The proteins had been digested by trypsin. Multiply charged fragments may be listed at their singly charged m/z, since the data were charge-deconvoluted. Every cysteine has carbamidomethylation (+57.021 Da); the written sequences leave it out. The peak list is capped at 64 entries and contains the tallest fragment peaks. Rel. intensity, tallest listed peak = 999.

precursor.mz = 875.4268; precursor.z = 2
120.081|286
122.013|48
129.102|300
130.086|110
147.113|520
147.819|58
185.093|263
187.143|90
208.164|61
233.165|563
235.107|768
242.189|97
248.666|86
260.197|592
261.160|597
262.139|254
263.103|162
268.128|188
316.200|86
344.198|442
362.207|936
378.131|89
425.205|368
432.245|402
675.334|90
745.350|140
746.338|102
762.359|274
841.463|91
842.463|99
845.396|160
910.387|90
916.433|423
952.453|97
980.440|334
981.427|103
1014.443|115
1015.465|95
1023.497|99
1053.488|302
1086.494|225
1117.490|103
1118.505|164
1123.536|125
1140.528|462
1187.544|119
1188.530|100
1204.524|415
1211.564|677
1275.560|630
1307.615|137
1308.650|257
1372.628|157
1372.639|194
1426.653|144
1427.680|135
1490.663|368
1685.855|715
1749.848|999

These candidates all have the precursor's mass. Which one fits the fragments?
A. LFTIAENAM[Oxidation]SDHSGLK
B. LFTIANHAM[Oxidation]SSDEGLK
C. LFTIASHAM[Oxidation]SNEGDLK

The answer is C.

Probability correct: 99%
Identified fragments: parent 1749.848; b3 362.207; y12-CH4SO 1211.564; y12 1275.560; b2 261.160; y2 260.197; a2 233.165; y1 147.113; y11-CH4SO 1140.528; b3-H2O 344.198; y9-CH4SO 916.433; y11 1204.524; y4 432.245; b14 1490.663; y9 980.440; y1-H2O 129.102; imm(F) 120.081; y7 762.359; y8-CH4SO 845.396; b14-CH4SO 1426.653; y14²⁺ 745.350; y1-NH3 130.086; y10 1117.490; b8 841.463; y6 675.334